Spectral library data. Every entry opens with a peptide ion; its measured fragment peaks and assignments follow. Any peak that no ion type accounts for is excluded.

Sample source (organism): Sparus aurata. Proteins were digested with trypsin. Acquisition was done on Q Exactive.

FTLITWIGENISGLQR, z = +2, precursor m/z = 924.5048
175.119	172	y1
215.139	139	TL internal
231.112	483	b2-H2O
249.123	281	b2
344.196	690	b3-H2O
560.314	161	y5
787.439	144	y7
916.477	147	y8
973.501	999	y9
1086.593	632	y10
1272.666	626	y11
1373.713	673	y12
How sure: confident, 99%

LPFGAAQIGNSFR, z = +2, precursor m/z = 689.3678
120.080	401	immonium F
183.148	558	a2
580.282	665	y5
632.827	648	y12^2
821.421	922	y7
892.458	891	y8
1020.516	999	y10
1167.583	806	y11
How sure: confident, 99%

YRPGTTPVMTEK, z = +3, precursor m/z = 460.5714
102.055	88	immonium E
104.053	113	immonium M
127.087	56	PG-CO internal
129.102	447	y1-H2O
130.086	282	y1-NH3
136.076	234	immonium Y
147.113	421	y1
155.081	142	PG internal
169.133	555	PV-CO internal
197.128	365	PV internal
231.097	59	TE internal
258.145	200	y2-H2O
276.155	191	y2
279.145	82	b5-H2O^2
303.145	623	b2-NH3
320.172	350	b2
328.167	114	PVM internal
329.668	136	b6-H2O^2
344.127	135	MTE-H2O internal
352.685	590	y6^2
362.137	67	MTE internal
377.203	522	y3
474.245	185	b4
490.233	164	y4-H2O
508.243	825	y4
547.298	166	a5
557.282	630	b5-H2O
575.292	374	b5
607.311	497	y5
648.345	457	a6
658.329	213	b6-H2O
676.340	434	b6
686.352	75	y6-H2O
704.363	999	y6
How sure: confident, 99%